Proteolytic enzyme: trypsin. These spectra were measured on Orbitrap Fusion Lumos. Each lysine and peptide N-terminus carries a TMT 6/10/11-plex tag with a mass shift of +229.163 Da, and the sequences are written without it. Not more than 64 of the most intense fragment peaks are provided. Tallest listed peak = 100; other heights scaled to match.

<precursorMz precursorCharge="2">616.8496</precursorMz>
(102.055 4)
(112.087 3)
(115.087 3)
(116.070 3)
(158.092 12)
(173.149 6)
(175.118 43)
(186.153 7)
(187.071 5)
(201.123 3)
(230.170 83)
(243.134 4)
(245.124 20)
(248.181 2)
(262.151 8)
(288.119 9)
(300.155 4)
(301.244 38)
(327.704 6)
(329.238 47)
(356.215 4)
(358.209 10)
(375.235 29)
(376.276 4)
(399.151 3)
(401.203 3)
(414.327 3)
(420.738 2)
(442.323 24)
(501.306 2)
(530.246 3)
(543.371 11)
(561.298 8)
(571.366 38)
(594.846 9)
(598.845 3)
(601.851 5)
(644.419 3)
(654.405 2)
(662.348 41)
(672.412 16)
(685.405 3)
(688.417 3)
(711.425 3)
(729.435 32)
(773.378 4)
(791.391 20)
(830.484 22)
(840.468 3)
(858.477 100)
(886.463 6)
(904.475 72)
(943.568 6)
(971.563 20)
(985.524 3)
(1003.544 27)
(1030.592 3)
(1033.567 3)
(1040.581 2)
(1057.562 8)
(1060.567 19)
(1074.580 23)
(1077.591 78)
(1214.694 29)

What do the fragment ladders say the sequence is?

The precursor has m/z 616.8496 and charge 2+, which gives a neutral mass of 1231.685 Da.

Take water plus a proton (19.018) as the start and read the y series from the C-terminus:
y1 175.118: +156.100 = R
y2 262.151: +87.033 = S
y3 375.235: +113.084 = L/I
y? 561.298: +186.063 = a gap that could be W, or A + D, or E + G
y? 662.348: +101.050 = T
y? 791.391: +129.043 = E
y? 904.475: +113.084 = L/I
Between the last y ion and the whole peptide (MH+): 328.22 = V with the terminal +229.16

b ions: N-terminus first, starting mass one proton (1.007):
b1 329.238: +328.231 = V with the terminal +229.16
b2 442.323: +113.085 = L/I
b3 571.366: +129.043 = E
b4 672.412: +101.046 = T
b5 729.435: +57.023 = G
b6 858.477: +129.042 = E
b7 971.563: +113.086 = L/I
Gap from the last b ion to MH+ - H2O: 243.12 = a gap that could be G + W, or R + S

VLETGELSR, calculated mass 1231.698 Da, is the peptide that was matched. The mass differences alone cannot distinguish L from I.

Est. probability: 0.90
Ion assignments:
102.06 imm(E)
112.09 imm(R-NH3)
158.09 y1-NH3+
175.12 y1+
187.07 int GE
201.12 int LS
230.17 whole tag
243.13 int LE
245.12 y2-NH3+
262.15 y2+
288.12 int ETG
300.16 int GEL
301.24 a1+
329.24 b1+
358.21 y3-NH3+
375.24 y3+
401.20 int LETG
414.33 a2+
442.32 b2+
543.37 a3+
561.30 y5+
571.37 b3+
644.42 a4+
654.41 b4-H2O+
662.35 y6+
672.41 b4+
711.43 b5-H2O+
729.44 b5+
773.38 y7-H2O+
791.39 y7+
830.48 a6+
840.47 b6-H2O+
858.48 b6+
886.46 y8-H2O+
904.48 y8+
943.57 a7+
971.56 b7+
1040.58 b8-H2O+